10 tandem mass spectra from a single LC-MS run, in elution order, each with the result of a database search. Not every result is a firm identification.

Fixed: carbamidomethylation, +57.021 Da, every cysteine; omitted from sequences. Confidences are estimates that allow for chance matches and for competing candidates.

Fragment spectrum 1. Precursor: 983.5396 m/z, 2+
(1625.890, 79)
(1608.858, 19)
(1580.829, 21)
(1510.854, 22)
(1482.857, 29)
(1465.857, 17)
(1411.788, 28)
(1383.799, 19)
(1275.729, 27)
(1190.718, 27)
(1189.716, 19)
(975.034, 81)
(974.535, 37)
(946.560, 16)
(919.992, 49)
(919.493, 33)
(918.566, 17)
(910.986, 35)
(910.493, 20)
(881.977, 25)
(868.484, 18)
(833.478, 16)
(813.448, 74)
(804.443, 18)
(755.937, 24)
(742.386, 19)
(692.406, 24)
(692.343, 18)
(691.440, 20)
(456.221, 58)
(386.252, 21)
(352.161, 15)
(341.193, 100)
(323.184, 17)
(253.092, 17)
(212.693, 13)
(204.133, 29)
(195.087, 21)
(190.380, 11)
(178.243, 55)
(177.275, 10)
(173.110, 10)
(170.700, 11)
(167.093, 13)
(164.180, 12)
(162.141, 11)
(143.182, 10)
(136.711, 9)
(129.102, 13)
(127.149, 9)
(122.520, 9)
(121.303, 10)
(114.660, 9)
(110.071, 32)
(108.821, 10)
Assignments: 204.133 y2 +GK, 341.193 y3 +H, 456.221 y4 +D, 692.343 y6 +HV, 742.386 y14^2, 1580.829 y15 +P, 386.252 b3 +RTK, 833.478 b7, 946.560 b8 +I, 1411.788 b13, 1510.854 b14 +V, 755.937 b14^2, 1625.890 b15 +D, 813.448 b15^2, 881.977 b16^2 +H, 910.493 b17^2 +G, 129.102 y1-H2O, 323.184 y3-H2O, 1608.858 b15-NH3, 804.443 b15-H2O^2, 918.566 a8, 1383.799 a13, 1482.857 a14, 974.535 precursor-H2O^2, 975.034 precursor-NH3^2, 167.093 internal-GH-CO, 195.087 internal-GH, 253.092 internal-DH, 352.161 internal-HVD, 110.071 immonium H
Leading candidate: RTKPHVNIGTIGHVDHGK 0.99

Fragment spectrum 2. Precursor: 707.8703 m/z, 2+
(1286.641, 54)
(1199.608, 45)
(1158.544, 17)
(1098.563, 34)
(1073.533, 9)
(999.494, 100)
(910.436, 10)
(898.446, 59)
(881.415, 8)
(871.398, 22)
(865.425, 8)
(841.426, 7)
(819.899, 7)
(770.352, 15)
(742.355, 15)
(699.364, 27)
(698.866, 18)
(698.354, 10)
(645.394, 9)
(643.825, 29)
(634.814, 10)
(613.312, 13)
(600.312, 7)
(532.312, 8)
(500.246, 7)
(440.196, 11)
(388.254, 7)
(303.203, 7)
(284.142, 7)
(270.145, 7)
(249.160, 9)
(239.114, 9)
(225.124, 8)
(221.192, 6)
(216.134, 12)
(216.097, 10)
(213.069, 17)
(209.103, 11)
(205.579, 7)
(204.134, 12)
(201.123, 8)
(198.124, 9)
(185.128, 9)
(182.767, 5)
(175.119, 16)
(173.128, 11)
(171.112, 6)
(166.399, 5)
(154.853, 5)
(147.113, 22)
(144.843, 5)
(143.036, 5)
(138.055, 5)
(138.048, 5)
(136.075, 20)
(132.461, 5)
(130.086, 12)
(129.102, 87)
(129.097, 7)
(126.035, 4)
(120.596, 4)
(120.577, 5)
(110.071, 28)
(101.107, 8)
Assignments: 147.113 y1 +K, 613.312 y4 +M(diox)FR, 742.355 y5 +E, 841.426 y6 +V, 898.446 y7 +G, 999.494 y8 +T, 500.246 y8^2, 1098.563 y9 +V, 1199.608 y10 +T, 600.312 y10^2, 1286.641 y11 +S, 643.825 y11^2, 216.134 b2 +KS, 634.814 b11^2, 129.102 y1-H2O, 130.086 y1-NH3, 881.415 y7-NH3, 198.124 b2-H2O, 101.107 a1, 698.866 precursor-H2O^2, 699.364 precursor-NH3^2, 173.128 internal-TV-CO, 201.123 internal-TV
Leading candidate: KSTVTGVEM(diox)FRK 0.85

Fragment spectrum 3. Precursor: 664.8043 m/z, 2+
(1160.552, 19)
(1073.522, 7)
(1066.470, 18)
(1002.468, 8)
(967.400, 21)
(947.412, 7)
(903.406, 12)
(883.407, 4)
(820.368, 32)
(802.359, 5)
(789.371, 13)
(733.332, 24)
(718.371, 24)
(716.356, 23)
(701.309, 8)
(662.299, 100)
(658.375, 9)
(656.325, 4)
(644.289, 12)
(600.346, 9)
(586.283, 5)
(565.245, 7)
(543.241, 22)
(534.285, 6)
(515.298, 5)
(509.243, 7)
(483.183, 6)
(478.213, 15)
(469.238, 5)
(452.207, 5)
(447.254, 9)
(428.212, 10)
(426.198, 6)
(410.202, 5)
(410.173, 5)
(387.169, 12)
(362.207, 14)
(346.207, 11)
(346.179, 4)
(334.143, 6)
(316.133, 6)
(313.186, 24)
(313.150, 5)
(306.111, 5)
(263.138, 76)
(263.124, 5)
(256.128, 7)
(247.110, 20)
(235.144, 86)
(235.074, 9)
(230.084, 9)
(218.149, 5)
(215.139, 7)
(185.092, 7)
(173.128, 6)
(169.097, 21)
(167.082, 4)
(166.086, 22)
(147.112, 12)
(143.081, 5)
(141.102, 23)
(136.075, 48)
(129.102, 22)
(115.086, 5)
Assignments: 478.213 y4, 565.245 y5 +S, 662.299 y6 +P, 733.332 y7 +A, 820.368 y8 +S, 967.400 y9 +M(ox), 1066.470 y10 +V, 263.138 b2 +YV, 362.207 b3 +V, 509.243 b4 +M(ox), 644.289 y6-H2O, 802.359 y8-H2O, 903.406 y9-CH4SO, 1002.468 y10-CH4SO, 235.144 a2, 141.102 internal-AP-CO, 167.082 internal-PS-H2O, 169.097 internal-AP, 185.092 internal-PS, 235.074 internal-M(ox)S, 247.110 internal-VM(ox), 256.128 internal-SAP, 306.111 internal-M(ox)SA, 313.186 internal-PSK, 316.133 internal-VM(ox)S-H2O, 334.143 internal-VM(ox)S, 346.179 internal-VVM(ox), 428.212 internal-PSKD, 543.241 internal-PSKDD, 136.075 immonium Y
Leading candidate: YVVM(ox)SAPSKDDT 0.99

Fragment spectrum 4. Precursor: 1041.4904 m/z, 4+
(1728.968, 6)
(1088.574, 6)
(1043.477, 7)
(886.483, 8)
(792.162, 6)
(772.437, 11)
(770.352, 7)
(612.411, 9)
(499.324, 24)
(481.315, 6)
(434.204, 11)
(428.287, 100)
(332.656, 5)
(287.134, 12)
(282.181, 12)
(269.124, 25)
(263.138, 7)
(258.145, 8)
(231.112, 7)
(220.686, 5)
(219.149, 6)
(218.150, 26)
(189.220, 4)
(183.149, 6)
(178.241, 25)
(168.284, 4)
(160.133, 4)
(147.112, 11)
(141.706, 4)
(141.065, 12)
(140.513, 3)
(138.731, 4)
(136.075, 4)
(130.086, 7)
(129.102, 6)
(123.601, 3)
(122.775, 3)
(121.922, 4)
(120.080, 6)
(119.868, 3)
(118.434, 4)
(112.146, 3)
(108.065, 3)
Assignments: 147.112 y1 +K, 218.150 y2 +A, 428.287 y4 +PI, 499.324 y5 +A, 612.411 y6 +L, 772.437 y7 +C, 886.483 y8 +N, 1088.574 y10 +TT, 129.102 y1-H2O, 130.086 y1-NH3, 258.145 internal-EK, 263.138 internal-YV, 269.124 internal-GTQ-H2O, 282.181 internal-LAP, 287.134 internal-GTQ, 434.204 internal-GTQF, 120.080 immonium F, 136.075 immonium Y
Leading candidate: DDTPMFVCGVNHEKYVKGTQFVSNASCTTNCLAPIAK as its M+3 isotope 0.55

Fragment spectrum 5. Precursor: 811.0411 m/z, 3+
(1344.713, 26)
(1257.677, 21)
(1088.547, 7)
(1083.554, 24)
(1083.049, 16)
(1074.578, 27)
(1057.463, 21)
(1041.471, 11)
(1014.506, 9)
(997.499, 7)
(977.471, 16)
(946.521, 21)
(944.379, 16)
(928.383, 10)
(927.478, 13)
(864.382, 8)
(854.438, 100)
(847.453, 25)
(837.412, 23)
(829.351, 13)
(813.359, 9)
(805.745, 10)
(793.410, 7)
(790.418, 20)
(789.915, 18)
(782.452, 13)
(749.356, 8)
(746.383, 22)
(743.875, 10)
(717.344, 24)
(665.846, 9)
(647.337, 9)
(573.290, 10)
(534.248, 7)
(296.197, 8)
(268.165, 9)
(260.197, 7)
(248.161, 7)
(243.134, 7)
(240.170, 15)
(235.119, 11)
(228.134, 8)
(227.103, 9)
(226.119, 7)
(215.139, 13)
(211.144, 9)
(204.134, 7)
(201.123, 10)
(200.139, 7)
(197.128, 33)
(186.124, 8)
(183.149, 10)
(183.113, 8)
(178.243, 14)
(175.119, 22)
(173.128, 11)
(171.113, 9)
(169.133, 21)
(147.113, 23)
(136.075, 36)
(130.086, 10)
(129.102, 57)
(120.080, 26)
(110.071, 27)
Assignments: 175.119 y1 +R, 226.119 y3^2 +FE, 829.351 y7, 944.379 y8 +D, 1057.463 y9 +I, 717.344 b7, 927.478 b9 +PL, 1014.506 b10 +S, 120.080 immonium F
Leading candidate: KSDGSLEPLSM(ox)NVIDTGM(diox)GFER 0.35

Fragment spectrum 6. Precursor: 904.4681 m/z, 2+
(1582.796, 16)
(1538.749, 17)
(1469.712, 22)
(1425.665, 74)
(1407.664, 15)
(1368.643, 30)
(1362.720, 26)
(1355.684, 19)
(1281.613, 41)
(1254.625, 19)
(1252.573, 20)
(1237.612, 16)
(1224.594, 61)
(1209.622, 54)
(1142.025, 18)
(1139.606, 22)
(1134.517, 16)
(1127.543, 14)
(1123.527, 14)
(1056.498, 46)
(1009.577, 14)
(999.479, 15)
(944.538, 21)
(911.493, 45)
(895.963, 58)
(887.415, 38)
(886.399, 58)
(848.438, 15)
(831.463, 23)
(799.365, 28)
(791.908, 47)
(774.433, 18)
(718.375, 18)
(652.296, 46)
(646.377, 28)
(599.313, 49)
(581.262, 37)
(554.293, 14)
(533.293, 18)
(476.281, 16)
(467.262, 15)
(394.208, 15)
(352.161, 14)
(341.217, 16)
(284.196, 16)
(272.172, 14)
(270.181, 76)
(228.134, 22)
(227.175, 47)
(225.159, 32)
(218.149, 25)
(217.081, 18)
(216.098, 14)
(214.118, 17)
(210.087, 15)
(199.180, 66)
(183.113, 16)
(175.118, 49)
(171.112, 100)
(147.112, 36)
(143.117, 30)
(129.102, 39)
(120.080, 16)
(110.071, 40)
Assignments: 147.112 y1 +K, 581.262 y5, 652.296 y6 +A, 799.365 y7 +F, 886.399 y8 +S, 999.479 y9 +L, 1056.498 y10 +G, 1127.543 y11 +A, 1224.594 y12 +P, 1281.613 y13 +G, 1368.643 y14 +S, 1425.665 y15 +G, 1538.749 y16 +I, 171.112 b2 +VA, 270.181 b3 +V, 129.102 y1-H2O, 1407.664 y15-H2O, 143.117 a2, 284.196 internal-AVI, 341.217 internal-AVIG, 120.080 immonium F
Leading candidate: VAVIGSGPAGLSFAGDM(diox)VK 0.85

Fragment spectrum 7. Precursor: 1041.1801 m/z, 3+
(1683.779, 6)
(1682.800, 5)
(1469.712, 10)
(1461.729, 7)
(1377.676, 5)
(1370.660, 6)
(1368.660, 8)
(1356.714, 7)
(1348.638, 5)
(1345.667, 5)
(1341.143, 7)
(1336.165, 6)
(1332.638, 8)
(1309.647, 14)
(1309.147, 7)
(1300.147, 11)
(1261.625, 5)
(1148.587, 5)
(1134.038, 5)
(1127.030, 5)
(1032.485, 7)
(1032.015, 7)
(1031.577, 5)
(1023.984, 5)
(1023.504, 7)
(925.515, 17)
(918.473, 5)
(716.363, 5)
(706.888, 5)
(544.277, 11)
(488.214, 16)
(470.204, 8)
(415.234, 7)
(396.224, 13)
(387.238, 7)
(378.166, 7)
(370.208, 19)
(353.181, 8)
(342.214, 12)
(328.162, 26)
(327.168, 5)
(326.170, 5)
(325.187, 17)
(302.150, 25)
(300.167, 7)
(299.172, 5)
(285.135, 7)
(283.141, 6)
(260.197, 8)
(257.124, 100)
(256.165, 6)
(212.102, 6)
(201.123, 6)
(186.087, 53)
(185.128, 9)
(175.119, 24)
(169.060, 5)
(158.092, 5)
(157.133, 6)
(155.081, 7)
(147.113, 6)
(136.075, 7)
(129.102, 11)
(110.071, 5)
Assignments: 147.113 y1 +K, 1134.038 y19^2, 1341.143 y23^2, 186.087 b2 +AN, 257.124 b3 +A, 370.208 b4 +I, 129.102 y1-H2O, 169.060 b2-NH3, 353.181 b4-NH3, 158.092 a2, 342.214 a4, 256.165 internal-AIA, 299.172 internal-NAI, 302.150 internal-PGF, 415.234 internal-PGFI
Leading candidate: ANAIAPGFIDT(fo)AMTQQLSDDIRKEW(ox)ASK 0.10 / ANAIAPGFIDTAM(ox)TQQLS(fo)DDIRKEWASK 0.05 / ANAIAPGFIDTAM(ox)TQQLSDDIRKEWAS(fo)K 0.05 / ANAIAPGFIDTAM(ox)T(fo)QQLSDDIRKEWASK 0.05
The doubt is over which residue is modified.

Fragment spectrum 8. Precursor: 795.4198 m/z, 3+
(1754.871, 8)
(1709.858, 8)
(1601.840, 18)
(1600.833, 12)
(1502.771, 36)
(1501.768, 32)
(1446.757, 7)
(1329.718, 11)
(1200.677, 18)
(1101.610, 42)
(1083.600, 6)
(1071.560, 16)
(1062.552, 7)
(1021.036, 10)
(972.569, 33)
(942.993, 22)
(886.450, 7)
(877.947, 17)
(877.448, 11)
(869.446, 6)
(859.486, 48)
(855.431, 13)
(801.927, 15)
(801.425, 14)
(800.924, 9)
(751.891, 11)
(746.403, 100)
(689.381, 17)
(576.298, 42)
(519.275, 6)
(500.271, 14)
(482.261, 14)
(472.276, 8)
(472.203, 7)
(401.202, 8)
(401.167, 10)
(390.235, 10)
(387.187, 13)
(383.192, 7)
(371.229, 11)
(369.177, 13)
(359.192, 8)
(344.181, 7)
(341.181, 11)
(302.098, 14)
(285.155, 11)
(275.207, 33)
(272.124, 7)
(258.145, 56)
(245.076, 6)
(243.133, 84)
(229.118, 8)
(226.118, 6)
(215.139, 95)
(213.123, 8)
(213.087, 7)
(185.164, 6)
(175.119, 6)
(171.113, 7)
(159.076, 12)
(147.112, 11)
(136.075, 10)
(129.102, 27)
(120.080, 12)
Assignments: 147.112 y1 +K, 275.207 y2 +K, 390.235 y3 +D, 519.275 y4 +E, 576.298 y5 +G, 689.381 y6 +L, 746.403 y7 +G, 859.486 y8 +L, 972.569 y9 +L, 1101.610 y10 +E, 1200.677 y11 +V, 1329.718 y12 +E, 1501.768 y14 +GD, 1600.833 y15 +V, 800.924 y15^2, 869.446 y16^2 +H, 942.993 y17^2 +F, 1021.036 y19^2 +GV, 1071.560 y20^2 +T, 243.133 b2 +IE, 344.181 b3 +T, 401.202 b4 +G, 500.271 b5 +V, 129.102 y1-H2O, 1083.600 y10-H2O, 1062.552 y20-H2O^2, 383.192 b4-H2O, 482.261 b5-H2O, 215.139 a2, 472.276 a5, 159.076 internal-TG, 171.113 internal-LG, 229.118 internal-EV, 245.076 internal-DE, 258.145 internal-TGV, 272.124 internal-VGD, 302.098 internal-GDE, 387.187 internal-ETGV, 401.167 internal-VGDE, 120.080 immonium F, 801.425 y15^2+i, 801.927 y15^2+2i, 1502.771 y14+i, 1601.840 y15+i
Leading candidate: IETGVFHVGDEVELLGLGEDKK 0.75

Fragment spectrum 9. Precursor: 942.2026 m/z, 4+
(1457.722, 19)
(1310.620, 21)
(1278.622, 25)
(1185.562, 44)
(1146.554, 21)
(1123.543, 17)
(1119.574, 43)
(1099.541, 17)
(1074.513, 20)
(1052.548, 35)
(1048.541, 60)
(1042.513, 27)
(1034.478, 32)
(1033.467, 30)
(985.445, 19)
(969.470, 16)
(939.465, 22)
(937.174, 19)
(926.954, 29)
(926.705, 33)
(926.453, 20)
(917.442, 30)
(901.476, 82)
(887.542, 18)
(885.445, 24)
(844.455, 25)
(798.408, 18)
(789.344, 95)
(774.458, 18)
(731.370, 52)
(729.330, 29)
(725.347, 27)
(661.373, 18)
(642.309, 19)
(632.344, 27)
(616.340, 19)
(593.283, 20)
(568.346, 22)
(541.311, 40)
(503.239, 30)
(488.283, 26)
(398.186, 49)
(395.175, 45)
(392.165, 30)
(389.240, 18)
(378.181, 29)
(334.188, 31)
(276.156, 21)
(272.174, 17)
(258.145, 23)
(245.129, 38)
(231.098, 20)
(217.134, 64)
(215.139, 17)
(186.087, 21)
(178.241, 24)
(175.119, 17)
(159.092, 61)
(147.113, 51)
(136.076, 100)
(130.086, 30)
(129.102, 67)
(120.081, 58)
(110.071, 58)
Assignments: 147.113 y1 +K, 276.156 y2 +E, 389.240 y3 +L, 917.442 y15^2, 1074.513 y17^2 +WQ, 1310.620 y21^2, 245.129 b2 +ML, 789.344 b6, 395.175 b6^2, 1033.467 b8 +PF, 1146.554 b9 +I, 129.102 y1-H2O, 130.086 y1-NH3, 258.145 y2-H2O, 1034.478 y9-NH3, 885.445 y15-CH4SO^2, 1042.513 y17-CH4SO^2, 1278.622 y21-CH4SO^2, 217.134 a2, 110.071 immonium H, 120.081 immonium F, 159.092 immonium W
Leading candidate: MLHPFM(diox)PFITEELWQHIFDRNEGESIM(ox)LEK 0.30

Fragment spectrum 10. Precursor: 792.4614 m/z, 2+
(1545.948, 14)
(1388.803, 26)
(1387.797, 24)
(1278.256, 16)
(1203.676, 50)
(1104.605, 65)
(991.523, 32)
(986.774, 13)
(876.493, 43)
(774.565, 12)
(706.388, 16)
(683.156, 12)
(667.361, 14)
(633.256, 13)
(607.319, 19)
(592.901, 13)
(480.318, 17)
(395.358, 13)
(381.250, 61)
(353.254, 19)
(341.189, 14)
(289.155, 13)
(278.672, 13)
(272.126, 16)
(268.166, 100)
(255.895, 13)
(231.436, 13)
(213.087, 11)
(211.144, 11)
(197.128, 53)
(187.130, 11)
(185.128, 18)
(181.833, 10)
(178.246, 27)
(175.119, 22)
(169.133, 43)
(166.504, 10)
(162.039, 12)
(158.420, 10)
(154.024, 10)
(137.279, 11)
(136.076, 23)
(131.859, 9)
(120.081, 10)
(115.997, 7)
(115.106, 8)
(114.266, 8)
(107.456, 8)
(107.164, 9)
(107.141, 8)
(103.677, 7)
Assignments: 175.119 y1 +R, 607.319 y5, 706.388 y6 +V, 876.493 y8 +GL, 991.523 y9 +D, 1104.605 y10 +L, 1203.676 y11 +V, 1387.797 y13 +AI, 197.128 b2 +(+26)-AV, 268.166 b3 +A, 381.250 b4 +I, 480.318 b5 +V, 169.133 a2, 353.254 a4, 185.128 internal-AI, 136.076 immonium Y, 1388.803 y13+i
Leading candidate: (+26)-AVAIVLDGLVYTAPR 0.85

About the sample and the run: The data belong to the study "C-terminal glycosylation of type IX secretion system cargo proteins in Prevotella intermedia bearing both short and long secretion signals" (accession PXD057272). This sample is of Prevotella intermedia ATCC 25611 = DSM 20706 origin. The sample: strain: ATCC 25611; medium: brain-heart infusion and tryptic soy broth with hemin, vitamin K and cysteine; time: 24 h growth. Protease: trypsin. MS/MS acquired on Orbitrap Fusion Lumos.